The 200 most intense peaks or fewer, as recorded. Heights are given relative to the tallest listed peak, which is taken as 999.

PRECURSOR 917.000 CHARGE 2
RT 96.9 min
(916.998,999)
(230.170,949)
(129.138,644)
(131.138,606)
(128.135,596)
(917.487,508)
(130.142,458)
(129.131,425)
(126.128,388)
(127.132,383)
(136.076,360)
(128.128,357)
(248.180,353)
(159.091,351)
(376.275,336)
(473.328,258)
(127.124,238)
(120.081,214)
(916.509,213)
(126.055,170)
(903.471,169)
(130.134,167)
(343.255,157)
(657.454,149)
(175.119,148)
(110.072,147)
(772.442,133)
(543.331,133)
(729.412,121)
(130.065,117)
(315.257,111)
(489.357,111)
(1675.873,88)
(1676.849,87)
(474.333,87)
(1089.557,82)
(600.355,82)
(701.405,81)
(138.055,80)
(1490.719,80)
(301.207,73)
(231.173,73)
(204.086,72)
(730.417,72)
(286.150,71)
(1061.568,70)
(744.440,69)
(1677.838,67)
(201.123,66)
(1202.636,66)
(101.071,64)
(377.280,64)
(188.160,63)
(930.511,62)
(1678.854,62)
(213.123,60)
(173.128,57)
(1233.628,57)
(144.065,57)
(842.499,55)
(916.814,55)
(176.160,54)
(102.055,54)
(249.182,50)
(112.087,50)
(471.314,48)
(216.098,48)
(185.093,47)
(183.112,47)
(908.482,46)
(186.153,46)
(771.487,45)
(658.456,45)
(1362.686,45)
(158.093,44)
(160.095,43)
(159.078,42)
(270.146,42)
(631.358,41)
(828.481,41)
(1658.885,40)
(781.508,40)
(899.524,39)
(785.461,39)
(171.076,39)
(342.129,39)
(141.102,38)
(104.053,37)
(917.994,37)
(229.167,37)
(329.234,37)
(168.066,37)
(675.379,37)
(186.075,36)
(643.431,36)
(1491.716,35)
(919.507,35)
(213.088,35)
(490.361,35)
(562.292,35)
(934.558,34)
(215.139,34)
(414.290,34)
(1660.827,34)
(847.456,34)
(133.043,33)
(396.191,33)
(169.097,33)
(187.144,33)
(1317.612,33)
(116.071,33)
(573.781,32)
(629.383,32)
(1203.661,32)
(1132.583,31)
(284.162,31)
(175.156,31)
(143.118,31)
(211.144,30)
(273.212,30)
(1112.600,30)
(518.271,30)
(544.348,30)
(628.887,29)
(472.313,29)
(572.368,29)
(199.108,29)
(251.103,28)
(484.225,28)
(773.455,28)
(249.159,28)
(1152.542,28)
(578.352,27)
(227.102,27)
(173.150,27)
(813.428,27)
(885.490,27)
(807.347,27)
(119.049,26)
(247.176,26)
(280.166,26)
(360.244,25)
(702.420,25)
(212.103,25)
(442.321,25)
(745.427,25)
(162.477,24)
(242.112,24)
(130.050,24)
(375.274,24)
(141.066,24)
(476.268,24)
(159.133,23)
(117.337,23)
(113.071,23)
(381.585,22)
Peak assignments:
175.119 → y1+
518.271 → y4+
631.358 → y5+
744.440 → y6+
930.511 → y7+
1061.568 → y8+
1132.583 → y9+
1233.628 → y10+
1362.686 → y11+
1490.719 → y12+
343.255 → b1+
471.314 → b2+
600.355 → b3+
701.405 → b4+
772.442 → b5+
903.471 → b6+
1089.557 → b7+
1202.636 → b8+
1658.885 → b12+
158.093 → y1-NH3+
286.150 → y2-NH3+
315.257 → a1+
572.368 → a3+
908.482 → parent-NH3++
916.998 → parent++
101.071 → imm(Q)
102.055 → imm(E)
104.053 → imm(M)
112.087 → imm(R-NH3)
159.091 → imm(W)
230.170 → tag ion
126.128 → tag reporter
127.124 → tag reporter
127.132 → tag reporter
128.128 → tag reporter
128.135 → tag reporter
129.131 → tag reporter
129.138 → tag reporter
130.134 → tag reporter
130.142 → tag reporter
131.138 → tag reporter
160.095 → imm(W) iso1
231.173 → tag ion iso1
472.313 → b2+ iso1
1491.716 → y12+ iso1
Peptide call: (+229.16)-LQETAMWLLSQQR
Probability: 0.99
Alternatives: none close
Elemental formula: C78[13C]4H134N21[15N]O23S; Calculated mass: 1831.9817 Da; Matched intensity: 56%; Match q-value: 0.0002; Source protein: Complement component 4A (C4A, A0AAA9S3H4); Residues: 1099-1111; Protein's organism: Bos taurus; Precursor neutral mass: 1831.985 Da

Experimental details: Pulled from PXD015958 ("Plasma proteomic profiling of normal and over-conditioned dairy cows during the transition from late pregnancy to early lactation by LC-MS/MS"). Source organism: Bos taurus. Sample conditions: strain: Holstein; material: blood plasma. Protease for the digest: trypsin. MS used: Q Exactive Plus.